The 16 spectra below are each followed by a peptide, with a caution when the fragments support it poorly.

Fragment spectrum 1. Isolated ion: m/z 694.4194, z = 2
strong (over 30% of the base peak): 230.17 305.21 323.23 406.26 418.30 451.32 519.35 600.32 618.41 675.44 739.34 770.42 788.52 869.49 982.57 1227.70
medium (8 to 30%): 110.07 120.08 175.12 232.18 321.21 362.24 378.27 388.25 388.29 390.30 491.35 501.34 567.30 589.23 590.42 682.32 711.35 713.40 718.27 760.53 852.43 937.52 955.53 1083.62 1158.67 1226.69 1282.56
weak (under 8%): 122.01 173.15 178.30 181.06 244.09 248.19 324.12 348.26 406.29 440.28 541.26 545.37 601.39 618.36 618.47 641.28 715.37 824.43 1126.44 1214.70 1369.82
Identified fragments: 305.21 is cleaved tag; 378.27 is a1; 406.26 is b1; 451.32 is y1; 491.35 is a2; 501.34 is b2-H2O; 519.35 is b2; 590.42 is a3; 600.32 is y2; 618.41 is b3; 675.44 is b4; 713.40 is y3; 760.53 is a5; 770.42 is y4; 788.52 is b5; 869.49 is y5; 937.52 is b6; 982.57 is y6
Sequence: [+304.2071]-TLVGLC[+45.9877]K[+304.2071] (0.90)

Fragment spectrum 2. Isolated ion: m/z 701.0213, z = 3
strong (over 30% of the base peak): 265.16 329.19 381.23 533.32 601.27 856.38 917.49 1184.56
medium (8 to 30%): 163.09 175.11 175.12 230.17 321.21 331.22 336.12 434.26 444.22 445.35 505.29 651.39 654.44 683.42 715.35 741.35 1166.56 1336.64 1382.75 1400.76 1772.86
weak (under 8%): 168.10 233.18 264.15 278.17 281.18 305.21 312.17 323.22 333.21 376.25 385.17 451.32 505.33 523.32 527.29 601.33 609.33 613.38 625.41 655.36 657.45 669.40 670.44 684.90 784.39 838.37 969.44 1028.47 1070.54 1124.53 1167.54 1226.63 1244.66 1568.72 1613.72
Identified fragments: 175.12 is y1; 305.21 is cleaved tag; 312.17 is y3-NH3; 329.19 is y3; 385.17 is PTAD internal; 434.26 is b1; 444.22 is y4; 505.33 is a2; 533.32 is b2; 715.35 is y6; 917.49 is b6; 969.44 is y9-NH3; 1166.56 is y11-H2O; 1167.54 is y11-NH3; 1184.56 is y11; 1568.72 is y15; 1772.86 is b14
Sequence: [TMTpro]-EVPTADPTGVDRDDGPR (0.90)

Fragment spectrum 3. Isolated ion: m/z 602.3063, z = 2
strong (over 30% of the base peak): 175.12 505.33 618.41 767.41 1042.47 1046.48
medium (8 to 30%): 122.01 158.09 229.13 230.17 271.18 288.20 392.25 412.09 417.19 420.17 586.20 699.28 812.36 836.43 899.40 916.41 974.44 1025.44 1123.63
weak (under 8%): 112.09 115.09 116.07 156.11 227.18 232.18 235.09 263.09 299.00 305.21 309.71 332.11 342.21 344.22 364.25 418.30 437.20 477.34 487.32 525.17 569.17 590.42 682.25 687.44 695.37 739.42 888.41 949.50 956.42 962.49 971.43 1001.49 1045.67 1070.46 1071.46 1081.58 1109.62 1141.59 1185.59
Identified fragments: 112.09 is imm. R-NH3; 158.09 is y1-NH3; 175.12 is y1; 227.18 is IL internal; 235.09 is LC[+45.9877]-CO internal; 263.09 is LC[+45.9877] internal; 271.18 is y2-NH3; 288.20 is y2; 299.00 is C[+45.9877]C[+45.9877] internal; 305.21 is cleaved tag; 364.25 is a1; 392.25 is b1; 412.09 is LC[+45.9877]C[+45.9877] internal; 420.17 is y3-NH3; 437.20 is y3; 477.34 is a2; 487.32 is b2-H2O; 505.33 is b2; 525.17 is ILC[+45.9877]C[+45.9877] internal; 569.17 is y4-NH3; 586.20 is y4; 590.42 is a3; 618.41 is b3; 682.25 is y5-NH3; 699.28 is y5; 739.42 is a4; 767.41 is b4; 812.36 is y6; 888.41 is a5; 916.41 is b5
Sequence: [+304.2071]-SILC[+45.9877]C[+45.9877]LR (0.80); alternatively [+304.2071]-SLLC[+45.9877]C[+45.9877]IR (0.05)

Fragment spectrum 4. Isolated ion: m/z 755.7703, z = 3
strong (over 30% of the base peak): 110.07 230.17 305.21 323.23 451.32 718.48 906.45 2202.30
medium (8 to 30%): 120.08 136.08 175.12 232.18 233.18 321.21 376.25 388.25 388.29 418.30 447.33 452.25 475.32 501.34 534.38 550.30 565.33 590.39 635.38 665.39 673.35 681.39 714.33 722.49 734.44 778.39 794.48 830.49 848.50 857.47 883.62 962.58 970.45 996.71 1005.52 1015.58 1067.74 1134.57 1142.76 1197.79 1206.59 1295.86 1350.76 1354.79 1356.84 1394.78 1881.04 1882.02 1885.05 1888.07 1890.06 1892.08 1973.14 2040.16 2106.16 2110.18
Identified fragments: 305.21 is cleaved tag; 451.32 is y1; 452.25 is b1; 501.34 is b2-CH4SO; 534.38 is y4^2; 565.33 is b2; 590.39 is y5-NH3^2; 714.33 is b3; 734.44 is precursor-CH4SO^3; 778.39 is b4-CH4SO; 883.62 is y2; 906.45 is b5-CH4SO; 970.45 is b5; 996.71 is y3; 1005.52 is b6-CH4SO; 1067.74 is y4; 1295.86 is y6
Sequence: [+304.2071]-M[+15.9949]IC[+45.9877]QQVEAIK[+304.2071]K[+304.2071] (0.90)

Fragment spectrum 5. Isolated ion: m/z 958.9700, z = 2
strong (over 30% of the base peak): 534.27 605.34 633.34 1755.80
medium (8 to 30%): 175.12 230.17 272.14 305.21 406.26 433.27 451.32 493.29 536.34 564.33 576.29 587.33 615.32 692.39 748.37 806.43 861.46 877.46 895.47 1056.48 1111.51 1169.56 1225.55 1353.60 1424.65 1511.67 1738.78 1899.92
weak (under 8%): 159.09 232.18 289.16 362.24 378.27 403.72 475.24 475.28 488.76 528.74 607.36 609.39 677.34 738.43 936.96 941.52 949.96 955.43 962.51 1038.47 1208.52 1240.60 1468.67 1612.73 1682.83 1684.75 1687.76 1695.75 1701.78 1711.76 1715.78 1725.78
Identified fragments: 159.09 is imm. W; 175.12 is y1; 272.14 is y2-NH3; 289.16 is y2; 305.21 is cleaved tag; 378.27 is a1; 406.26 is b1; 475.24 is y3; 475.28 is b2-H2O; 493.29 is b2; 536.34 is a3; 564.33 is b3; 576.29 is y4; 677.34 is y5; 692.39 is b4; 748.37 is y6; 806.43 is b5; 861.46 is y7; 949.96 is precursor-H2O^2; 955.43 is b6; 962.51 is y8; 1038.47 is b7-H2O; 1056.48 is b7; 1111.51 is y9; 1169.56 is b8; 1208.52 is y10-NH3; 1225.55 is y10; 1240.60 is b9; 1353.60 is y11; 1424.65 is y12; 1511.67 is y13; 1725.78 is b13-NH3
Sequence: [+304.2071]-TSAQNC[+45.9877]TLATTWNR (0.90)

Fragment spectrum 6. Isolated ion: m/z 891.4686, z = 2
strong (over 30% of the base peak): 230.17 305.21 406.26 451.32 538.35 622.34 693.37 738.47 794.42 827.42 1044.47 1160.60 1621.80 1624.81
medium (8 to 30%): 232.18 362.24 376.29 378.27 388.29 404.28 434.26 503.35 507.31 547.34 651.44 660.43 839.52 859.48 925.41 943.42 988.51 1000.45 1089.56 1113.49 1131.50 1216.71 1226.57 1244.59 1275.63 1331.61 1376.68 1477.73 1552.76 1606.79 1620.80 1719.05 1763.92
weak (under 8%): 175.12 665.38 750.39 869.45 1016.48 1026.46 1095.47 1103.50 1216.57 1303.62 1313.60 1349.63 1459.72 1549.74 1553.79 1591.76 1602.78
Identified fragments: 305.21 is cleaved tag; 378.27 is a1; 406.26 is b1; 451.32 is y1; 507.31 is b2; 538.35 is y2; 622.34 is b3; 651.44 is y3; 665.38 is a4; 693.37 is b4; 738.47 is y4; 794.42 is b5; 839.52 is y5; 925.41 is b6-H2O; 943.42 is b6; 988.51 is y6; 1016.48 is a7; 1026.46 is b7-H2O; 1044.47 is b7; 1089.56 is y7; 1113.49 is b8-H2O; 1131.50 is b8; 1160.60 is y8; 1226.57 is b9-H2O; 1244.59 is b9; 1275.63 is y9; 1303.62 is a10; 1313.60 is b10-H2O; 1331.61 is b10; 1376.68 is y10
Sequence: [+304.2071]-TTDATC[+45.9877]TSLSK[+304.2071] (0.90)

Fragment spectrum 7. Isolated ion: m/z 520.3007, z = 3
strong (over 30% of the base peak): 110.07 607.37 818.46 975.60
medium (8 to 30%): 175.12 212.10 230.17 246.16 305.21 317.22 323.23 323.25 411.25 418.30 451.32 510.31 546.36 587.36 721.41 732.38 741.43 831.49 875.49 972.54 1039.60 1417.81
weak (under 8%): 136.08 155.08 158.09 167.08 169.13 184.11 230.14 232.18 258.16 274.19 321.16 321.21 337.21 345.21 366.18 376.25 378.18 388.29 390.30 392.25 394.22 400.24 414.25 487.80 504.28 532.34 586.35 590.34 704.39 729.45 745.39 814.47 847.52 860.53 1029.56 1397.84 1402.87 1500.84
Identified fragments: 158.09 is y1-NH3; 175.12 is y1; 305.21 is cleaved tag; 345.21 is b3^2; 390.30 is a1; 418.30 is b1; 741.43 is y6; 818.46 is b4; 1029.56 is b6
Sequence: [TMTpro]-LDRENPLELR (0.90)

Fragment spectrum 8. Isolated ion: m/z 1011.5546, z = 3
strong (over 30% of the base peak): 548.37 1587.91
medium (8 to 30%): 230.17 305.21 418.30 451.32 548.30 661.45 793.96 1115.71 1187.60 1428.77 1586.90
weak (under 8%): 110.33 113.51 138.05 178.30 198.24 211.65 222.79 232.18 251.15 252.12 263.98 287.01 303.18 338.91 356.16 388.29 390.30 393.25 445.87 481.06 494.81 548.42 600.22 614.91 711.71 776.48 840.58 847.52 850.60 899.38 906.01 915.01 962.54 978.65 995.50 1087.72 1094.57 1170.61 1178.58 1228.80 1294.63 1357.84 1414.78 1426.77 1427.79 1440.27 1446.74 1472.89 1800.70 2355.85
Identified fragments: 251.15 is HL internal; 305.21 is cleaved tag; 356.16 is PGSN internal; 390.30 is a1; 418.30 is b1; 451.32 is y1; 548.37 is y2; 600.22 is PGSNED internal; 614.91 is b5^2; 661.45 is y3; 776.48 is y4; 793.96 is b8^2; 847.52 is y5; 850.60 is b2; 906.01 is b11-NH3^2; 962.54 is y6; 978.65 is b3; 1087.72 is a4; 1115.71 is b4; 1228.80 is b5; 1357.84 is b6; 1446.74 is y11; 1586.90 is b8
Sequence: [TMTpro]-IK[TMTpro]QHLENDPGSNEDADIPK[TMTpro] (0.99)

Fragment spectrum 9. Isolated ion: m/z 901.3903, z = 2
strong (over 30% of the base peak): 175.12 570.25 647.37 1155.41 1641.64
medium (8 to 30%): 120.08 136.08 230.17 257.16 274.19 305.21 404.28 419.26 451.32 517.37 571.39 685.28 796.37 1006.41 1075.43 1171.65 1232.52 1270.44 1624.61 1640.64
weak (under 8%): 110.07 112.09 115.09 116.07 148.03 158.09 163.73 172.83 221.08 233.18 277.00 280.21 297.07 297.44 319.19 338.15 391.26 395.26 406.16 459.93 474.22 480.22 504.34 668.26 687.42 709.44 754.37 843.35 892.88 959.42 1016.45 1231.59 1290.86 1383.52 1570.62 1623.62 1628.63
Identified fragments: 112.09 is imm. R-NH3; 120.08 is imm. F; 136.08 is imm. Y; 158.09 is y1-NH3; 175.12 is y1; 257.16 is y2-NH3; 274.19 is y2; 297.07 is FC[+45.9877] internal; 305.21 is cleaved tag; 391.26 is a1; 406.16 is y3-NH3; 419.26 is b1; 504.34 is a2; 570.25 is y4; 647.37 is b3; 685.28 is y5; 796.37 is b4; 843.35 is y7; 892.88 is precursor-NH3^2; 959.42 is b5; 1006.41 is y8; 1016.45 is b6; 1155.41 is y9; 1232.52 is b8; 1270.44 is y10; 1383.52 is y11
Sequence: [+304.2071]-NIDC[+45.9877]YGTDFC[+45.9877]VR (0.90)

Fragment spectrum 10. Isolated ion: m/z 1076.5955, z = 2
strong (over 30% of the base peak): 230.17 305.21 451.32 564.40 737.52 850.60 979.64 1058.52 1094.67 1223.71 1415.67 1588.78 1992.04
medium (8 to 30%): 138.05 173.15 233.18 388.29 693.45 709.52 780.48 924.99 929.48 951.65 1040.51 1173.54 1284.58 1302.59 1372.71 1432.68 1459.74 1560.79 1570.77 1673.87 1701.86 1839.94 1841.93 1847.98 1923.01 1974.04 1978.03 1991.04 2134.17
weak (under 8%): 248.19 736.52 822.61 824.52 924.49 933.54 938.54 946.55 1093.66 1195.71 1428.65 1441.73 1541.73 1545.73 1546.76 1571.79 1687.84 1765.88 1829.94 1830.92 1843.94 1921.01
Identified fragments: 305.21 is cleaved tag; 451.32 is y1; 564.40 is y2; 693.45 is y3; 709.52 is a1; 737.52 is b1; 780.48 is y4; 822.61 is a2; 850.60 is b2; 929.48 is y5; 951.65 is a3; 979.64 is b3; 1040.51 is y6-H2O; 1058.52 is y6; 1094.67 is b4; 1173.54 is y7; 1195.71 is a5; 1223.71 is b5; 1284.58 is y8-H2O; 1302.59 is y8; 1372.71 is b6; 1415.67 is y9; 1441.73 is b7-H2O; 1459.74 is b7; 1560.79 is a8; 1570.77 is b8-H2O; 1588.78 is b8; 1673.87 is a9; 1701.86 is b9
Sequence: [+304.2071]-K[+304.2071]LEDEC[+45.9877]SELK[+304.2071] (0.90)

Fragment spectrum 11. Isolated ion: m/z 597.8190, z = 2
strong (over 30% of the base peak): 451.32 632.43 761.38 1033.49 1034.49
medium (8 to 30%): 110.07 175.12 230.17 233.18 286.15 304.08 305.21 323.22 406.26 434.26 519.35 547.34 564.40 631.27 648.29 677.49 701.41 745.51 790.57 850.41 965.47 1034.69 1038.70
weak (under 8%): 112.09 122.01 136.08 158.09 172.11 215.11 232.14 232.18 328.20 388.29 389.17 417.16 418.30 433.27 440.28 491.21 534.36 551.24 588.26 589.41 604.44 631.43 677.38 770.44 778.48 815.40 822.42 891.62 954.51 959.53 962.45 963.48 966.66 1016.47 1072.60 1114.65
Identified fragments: 112.09 is imm. R-NH3; 158.09 is y1-NH3; 175.12 is y1; 215.11 is y2-NH3; 232.14 is y2; 304.08 is PGC[+45.9877] internal; 305.21 is cleaved tag; 328.20 is y3-NH3; 406.26 is a1; 417.16 is LPGC[+45.9877] internal; 434.26 is b1; 519.35 is a2; 547.34 is b2; 551.24 is y5; 631.27 is y6-NH3; 648.29 is y6; 701.41 is b4; 761.38 is y7; 822.42 is a5; 850.41 is b5
Sequence: [+304.2071]-ELPGC[+45.9877]LGR (0.90)

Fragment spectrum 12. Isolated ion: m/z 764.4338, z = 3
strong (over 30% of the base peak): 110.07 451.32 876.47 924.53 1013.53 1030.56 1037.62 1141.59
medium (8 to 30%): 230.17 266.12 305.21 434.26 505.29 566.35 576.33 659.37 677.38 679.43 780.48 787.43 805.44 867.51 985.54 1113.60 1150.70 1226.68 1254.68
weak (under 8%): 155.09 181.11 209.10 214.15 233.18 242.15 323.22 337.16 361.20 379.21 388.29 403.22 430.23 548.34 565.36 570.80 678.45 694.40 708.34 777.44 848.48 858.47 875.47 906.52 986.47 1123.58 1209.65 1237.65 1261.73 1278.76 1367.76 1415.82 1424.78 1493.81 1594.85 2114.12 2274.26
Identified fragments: 110.07 is imm. H; 181.11 is AH-CO internal; 209.10 is AH internal; 214.15 is QI-CO internal; 242.15 is QI internal; 266.12 is HQ internal; 305.21 is cleaved tag; 337.16 is QAH internal; 379.21 is HQI internal; 434.26 is b1; 451.32 is y1; 505.29 is b2; 548.34 is a3; 566.35 is y2; 576.33 is b3; 659.37 is b4-H2O; 677.38 is b4; 679.43 is y3; 777.44 is a5; 780.48 is y4; 787.43 is b5-H2O; 805.44 is b5; 848.48 is a6; 858.47 is b6-H2O; 867.51 is y5; 876.47 is b6; 906.52 is y6-H2O; 924.53 is y6; 985.54 is a7; 1013.53 is b7; 1037.62 is y7; 1113.60 is a8; 1123.58 is b8-H2O; 1141.59 is b8; 1150.70 is y8; 1226.68 is a9; 1237.65 is b9-NH3; 1254.68 is b9; 1261.73 is y9-NH3; 1278.76 is y9; 1367.76 is b10; 1415.82 is y10; 1424.78 is b11; 1493.81 is b12-H2O; 1594.85 is b13-H2O
Sequence: [TMTpro]-EAATQAHQILGSTIDK[TMTpro] (0.99)

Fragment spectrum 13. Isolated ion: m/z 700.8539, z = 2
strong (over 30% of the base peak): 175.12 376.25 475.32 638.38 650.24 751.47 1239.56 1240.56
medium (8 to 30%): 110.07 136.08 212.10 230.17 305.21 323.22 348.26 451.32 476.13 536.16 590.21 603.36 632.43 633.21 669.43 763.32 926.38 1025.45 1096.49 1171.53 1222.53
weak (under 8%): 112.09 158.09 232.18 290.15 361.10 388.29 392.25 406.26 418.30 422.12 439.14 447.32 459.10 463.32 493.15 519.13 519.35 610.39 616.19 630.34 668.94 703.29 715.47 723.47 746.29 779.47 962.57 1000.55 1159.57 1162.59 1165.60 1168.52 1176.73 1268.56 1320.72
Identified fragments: 112.09 is imm. R-NH3; 136.08 is imm. Y; 158.09 is y1-NH3; 175.12 is y1; 212.10 is PN internal; 290.15 is y2; 305.21 is cleaved tag; 348.26 is a1; 361.10 is PNC[+45.9877] internal; 376.25 is b1; 422.12 is y3-NH3; 439.14 is y3; 447.32 is a2; 475.32 is b2; 476.13 is PNC[+45.9877]D internal; 536.16 is y4-NH3; 610.39 is a3; 633.21 is y5-NH3; 638.38 is b3; 650.24 is y5; 723.47 is a4; 746.29 is y6-NH3; 751.47 is b4; 763.32 is y6; 926.38 is y7; 962.57 is b6; 1025.45 is y8
Sequence: [+304.2071]-AVYLPNC[+45.9877]DR (0.90)

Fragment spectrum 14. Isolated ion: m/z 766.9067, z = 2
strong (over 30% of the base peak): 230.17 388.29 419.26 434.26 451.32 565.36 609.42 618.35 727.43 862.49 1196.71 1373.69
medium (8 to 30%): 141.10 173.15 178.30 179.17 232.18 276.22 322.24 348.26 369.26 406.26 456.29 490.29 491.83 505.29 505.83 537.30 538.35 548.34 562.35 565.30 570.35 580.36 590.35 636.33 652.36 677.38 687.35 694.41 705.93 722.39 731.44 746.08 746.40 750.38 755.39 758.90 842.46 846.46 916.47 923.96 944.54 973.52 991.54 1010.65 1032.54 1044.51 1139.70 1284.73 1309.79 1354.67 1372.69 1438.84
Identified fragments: 419.26 is b1; 451.32 is y1; 490.29 is b2; 538.35 is y2; 590.35 is a3; 618.35 is b3; 687.35 is y3; 731.44 is b4; 846.46 is b5
Sequence: [+304.2071]-NAQLDC[+45.9877]SK[+304.2071] (0.90)

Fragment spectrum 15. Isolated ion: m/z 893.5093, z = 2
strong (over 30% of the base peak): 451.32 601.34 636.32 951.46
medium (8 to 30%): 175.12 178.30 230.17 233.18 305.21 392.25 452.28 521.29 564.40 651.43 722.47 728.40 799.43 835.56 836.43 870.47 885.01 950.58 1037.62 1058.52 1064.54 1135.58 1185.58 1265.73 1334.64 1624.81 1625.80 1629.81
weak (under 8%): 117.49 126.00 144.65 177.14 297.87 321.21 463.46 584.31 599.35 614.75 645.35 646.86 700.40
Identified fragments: 305.21 is cleaved tag; 392.25 is b1; 451.32 is y1; 521.29 is b2; 564.40 is y2; 636.32 is b3; 651.43 is y3; 722.47 is y4; 835.56 is y5; 836.43 is b5; 950.58 is y6; 951.46 is b6; 1037.62 is y7; 1064.54 is b7; 1135.58 is b8; 1265.73 is y9
Sequence: [TMTpro]-SEDLSDIASLK[TMTpro] (0.99)

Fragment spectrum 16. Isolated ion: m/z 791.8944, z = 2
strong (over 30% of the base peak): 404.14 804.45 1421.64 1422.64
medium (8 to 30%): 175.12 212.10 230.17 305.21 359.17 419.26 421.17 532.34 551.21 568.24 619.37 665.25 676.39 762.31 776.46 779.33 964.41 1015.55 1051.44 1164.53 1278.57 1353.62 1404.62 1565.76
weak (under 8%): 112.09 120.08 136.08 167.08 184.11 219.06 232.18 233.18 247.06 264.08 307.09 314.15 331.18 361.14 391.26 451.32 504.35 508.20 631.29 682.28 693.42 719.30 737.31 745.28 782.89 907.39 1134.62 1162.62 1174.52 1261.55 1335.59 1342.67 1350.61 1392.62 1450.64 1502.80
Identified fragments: 112.09 is imm. R-NH3; 120.08 is imm. F; 175.12 is y1; 184.11 is PN-CO internal; 212.10 is PN internal; 219.06 is PC[+45.9877]-CO internal; 247.06 is PC[+45.9877] internal; 305.21 is cleaved tag; 307.09 is y2-NH3; 359.17 is PNF internal; 391.26 is a1; 404.14 is y3-NH3; 419.26 is b1; 421.17 is y3; 504.35 is a2; 532.34 is b2; 551.21 is y4-NH3; 568.24 is y4; 619.37 is b3; 665.25 is y5-NH3; 676.39 is b4; 682.28 is y5; 762.31 is y6-NH3; 776.46 is a5; 779.33 is y6; 782.89 is precursor-H2O^2; 804.45 is b5; 907.39 is y7; 964.41 is y8; 1015.55 is b7; 1051.44 is y9; 1134.62 is a8; 1162.62 is b8; 1164.53 is y10
Sequence: [+304.2071]-NLSGQPNFPC[+45.9877]R (0.90)

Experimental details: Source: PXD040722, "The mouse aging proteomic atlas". Species: Mus musculus. Digestion protease: trypsin. Spectra were acquired on Orbitrap Fusion Lumos.